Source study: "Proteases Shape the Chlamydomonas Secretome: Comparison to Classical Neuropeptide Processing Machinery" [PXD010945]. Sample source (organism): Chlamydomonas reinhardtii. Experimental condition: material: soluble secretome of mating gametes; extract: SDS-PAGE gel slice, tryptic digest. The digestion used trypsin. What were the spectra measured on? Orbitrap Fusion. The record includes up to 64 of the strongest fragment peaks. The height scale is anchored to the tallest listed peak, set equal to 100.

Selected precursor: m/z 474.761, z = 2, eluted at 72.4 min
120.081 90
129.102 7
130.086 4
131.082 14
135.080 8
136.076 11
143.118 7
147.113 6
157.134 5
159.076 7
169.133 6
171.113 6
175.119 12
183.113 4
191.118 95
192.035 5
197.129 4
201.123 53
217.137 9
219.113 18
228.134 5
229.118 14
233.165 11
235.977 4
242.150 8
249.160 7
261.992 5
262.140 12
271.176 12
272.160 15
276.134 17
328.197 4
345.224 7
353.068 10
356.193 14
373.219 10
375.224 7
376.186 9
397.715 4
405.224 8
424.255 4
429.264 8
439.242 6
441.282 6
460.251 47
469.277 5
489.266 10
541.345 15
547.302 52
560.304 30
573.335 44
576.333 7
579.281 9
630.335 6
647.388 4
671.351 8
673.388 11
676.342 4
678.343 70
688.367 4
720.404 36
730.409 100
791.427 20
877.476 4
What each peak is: y1 147.113, y2 262.140, y3 375.224, y4 489.266, y5 560.304, y6 673.388, y7 730.409, y8 877.476, y8++ 439.242, b2 219.113, b3 276.134, b5 460.251, y1-H2O 129.102, y1-NH3 130.086, a2 191.118, internal GL-CO 143.118, internal GL 171.113, internal ID-CO 201.123, internal NI 228.134, internal ID 229.118, internal GLA 242.150, internal GLAN 356.193, immonium F 120.081
Assignment: AFGLANIDK
Estimated probability: 99%
Modifications: none
Chemical formula: C43H69N11O13
Theoretical neutral mass: 947.5076 Da
Matched intensity: 54%
Bonds covered: 8 of 8
Protein match: peptidylprolyl isomerase (CHLRE_03g189800v5, A8IRU6)
Residues: 151-159
Taxon: Chlamydomonas reinhardtii
Observed mass: 947.507 Da
Apparently also in the isolation window: SAIMAMGLR, 2+, precursor 475.25. Ions: b2 159.076, y1 175.119, b3 272.160, y3 345.224, y5 547.302, y6 678.343, y7 791.427